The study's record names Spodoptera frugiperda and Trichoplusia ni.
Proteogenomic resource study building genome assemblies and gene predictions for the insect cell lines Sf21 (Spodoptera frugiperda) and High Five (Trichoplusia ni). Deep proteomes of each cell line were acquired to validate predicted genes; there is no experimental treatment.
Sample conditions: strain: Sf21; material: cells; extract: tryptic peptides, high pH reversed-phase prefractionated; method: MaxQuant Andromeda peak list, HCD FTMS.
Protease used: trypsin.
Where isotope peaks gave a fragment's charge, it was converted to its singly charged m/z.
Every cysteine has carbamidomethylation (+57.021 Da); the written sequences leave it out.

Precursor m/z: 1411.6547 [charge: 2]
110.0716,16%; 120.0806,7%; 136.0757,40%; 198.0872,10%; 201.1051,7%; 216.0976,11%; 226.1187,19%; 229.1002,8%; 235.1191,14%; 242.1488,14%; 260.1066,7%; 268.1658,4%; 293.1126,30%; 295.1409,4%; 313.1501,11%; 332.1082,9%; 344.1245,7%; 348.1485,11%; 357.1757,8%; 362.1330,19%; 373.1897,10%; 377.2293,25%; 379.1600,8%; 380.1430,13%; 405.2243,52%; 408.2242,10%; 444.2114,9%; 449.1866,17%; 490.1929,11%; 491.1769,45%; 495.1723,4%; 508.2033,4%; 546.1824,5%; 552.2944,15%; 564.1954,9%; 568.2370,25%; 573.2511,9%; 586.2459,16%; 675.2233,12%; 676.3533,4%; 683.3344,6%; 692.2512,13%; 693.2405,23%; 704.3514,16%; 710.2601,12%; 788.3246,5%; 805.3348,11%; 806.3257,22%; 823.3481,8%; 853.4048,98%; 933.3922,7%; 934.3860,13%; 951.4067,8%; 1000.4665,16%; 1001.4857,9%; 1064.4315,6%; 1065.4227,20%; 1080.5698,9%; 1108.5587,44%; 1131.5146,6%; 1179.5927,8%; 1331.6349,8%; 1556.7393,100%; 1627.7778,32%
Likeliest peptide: QSYESDLQMLAPQSIMFPGLHPMAM
Confidence: 99%
Modified residues: none
Chemical formula: C124H192N30O37S4
Mass error: +0.0 ppm
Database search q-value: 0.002
Precursor neutral mass: 2821.295 Da
Termini: one end was not made by the enzyme
Order not fixed by the main ion series: Q1-S2, S5-D6, M9-L10, P12-Q13, S14-I15, P18-L20, P22-M25
Fragment annotation: {"y14": 1556.7393, "y8": 853.4048, "internal-PGLH": 405.2243, "b4-NH3": 491.1769, "imm. Y": 136.0757, "y15": 1627.7778, "internal-YE": 293.1126, "b6-NH3": 693.2405, "b7-NH3": 806.3257, "b9-NH3": 1065.4227, "b3-NH3": 362.1330, "internal-PQ": 226.1187, "y4": 449.1866, "imm. H": 110.0716, "y9": 1000.4665, "y5": 586.2459, "internal-LQ": 242.1488, "internal-HP": 235.1191, "b6-H2O": 692.2512, "internal-SYE": 380.1430, "b8-NH3": 934.3860, "b6": 710.2601, "b2": 216.0976, "b7-H2O": 805.3348, "b4-H2O": 490.1929, "internal-PQS": 313.1501, "b2-H2O": 198.0872, "internal-LQM": 373.1897, "internal-ESD": 332.1082, "internal-SDLQ": 444.2114, "internal-PM": 229.1002, "b8": 951.4067, "internal-DLQ": 357.1757, "b7": 823.3481, "b3": 379.1600, "y12": 1331.6349, "b8-H2O": 933.3922, "imm. F": 120.0806, "internal-QM": 260.1066, "internal-PM-CO": 201.1051, "y10": 1131.5146, "b9-H2O": 1064.4315, "internal-YESD": 495.1723, "internal-PQS-H2O": 295.1409, "internal-PGL": 268.1658, "b4": 508.2033}